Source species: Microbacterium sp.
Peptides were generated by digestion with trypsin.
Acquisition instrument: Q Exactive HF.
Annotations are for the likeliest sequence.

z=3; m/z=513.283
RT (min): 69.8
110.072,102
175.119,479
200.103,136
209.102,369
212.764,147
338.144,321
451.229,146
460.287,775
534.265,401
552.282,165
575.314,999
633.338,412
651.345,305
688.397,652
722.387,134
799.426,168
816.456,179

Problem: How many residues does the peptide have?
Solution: The peptide is 14 residues long.

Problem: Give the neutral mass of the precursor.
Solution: 1536.827 Da [(m/z − 1.00728) × 3].

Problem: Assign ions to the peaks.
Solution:
| m/z | ion |
|---|---|
| 575.314 | y(5)+ |
| 460.287 | y(4)+ |
| 688.397 | y(6)+ |
| 175.119 | y(1)+ |
| 633.338 | b(6)-H2O+ |
| 534.265 | b(5)-H2O+ |
| 209.102 | b(2)+ |
| 338.144 | b(3)+ |
| 651.345 | b(6)+ |
| 816.456 | y(7)+ |
| 799.426 | y(7)-NH3+ |
| 552.282 | b(5)+ |
| 451.229 | b(4)+ |
| 200.103 | internal-AQ |
| 722.387 | b(7)+ |
| 110.072 | imm H |

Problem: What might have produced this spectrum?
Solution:
1) AHELTVAQLDTALR - 99%

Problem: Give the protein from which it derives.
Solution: Dihydrolipoamide acetyltransferase component of pyruvate dehydrogenase complex (F6W70_14760, A0AAD3ZYM6, Microbacterium maritypicum), residues 355 to 368; the same sequence is also encoded elsewhere (other genes: 3).

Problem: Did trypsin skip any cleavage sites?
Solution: None present.

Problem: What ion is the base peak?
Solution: The peak at m/z 575.314 comes from y(5)+, that is, the last 5 residues (DTALR), charge 1+.

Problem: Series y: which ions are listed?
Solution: y1, y4, y5, y6 and y7.